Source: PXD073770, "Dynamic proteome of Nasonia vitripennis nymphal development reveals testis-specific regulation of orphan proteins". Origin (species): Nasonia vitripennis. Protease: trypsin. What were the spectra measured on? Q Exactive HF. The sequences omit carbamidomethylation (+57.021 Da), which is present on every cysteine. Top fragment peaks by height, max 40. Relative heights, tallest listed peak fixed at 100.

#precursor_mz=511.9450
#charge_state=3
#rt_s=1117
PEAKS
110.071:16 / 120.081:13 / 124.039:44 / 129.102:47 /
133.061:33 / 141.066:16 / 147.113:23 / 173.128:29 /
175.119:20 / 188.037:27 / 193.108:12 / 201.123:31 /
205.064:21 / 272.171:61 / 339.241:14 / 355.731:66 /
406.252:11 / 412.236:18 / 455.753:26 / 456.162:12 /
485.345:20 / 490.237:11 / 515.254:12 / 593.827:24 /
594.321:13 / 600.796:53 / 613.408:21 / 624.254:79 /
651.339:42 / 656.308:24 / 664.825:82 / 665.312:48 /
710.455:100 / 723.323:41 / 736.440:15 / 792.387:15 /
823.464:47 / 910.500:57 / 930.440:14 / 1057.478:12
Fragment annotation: 147.113 = y1; 485.345 = y4; 613.408 = y6; 710.455 = y7; 355.731 = y7^2; 406.252 = y8^2; 456.162 = b5; 624.254 = b7; 723.323 = b8; 129.102 = y1-H2O; 339.241 = internal PLK; 110.071 = imm. H
Peptide matches:
1. M[Oxidation]HGGGPAVTPGAPLKK [90%]
Chemical formula: C67H112N20O19S
Intensity explained: 35%
Neutral mass: 1532.813 Da
Order not fixed by the main ion series: M1-G5, P6-A7, G11-A12, P13-K15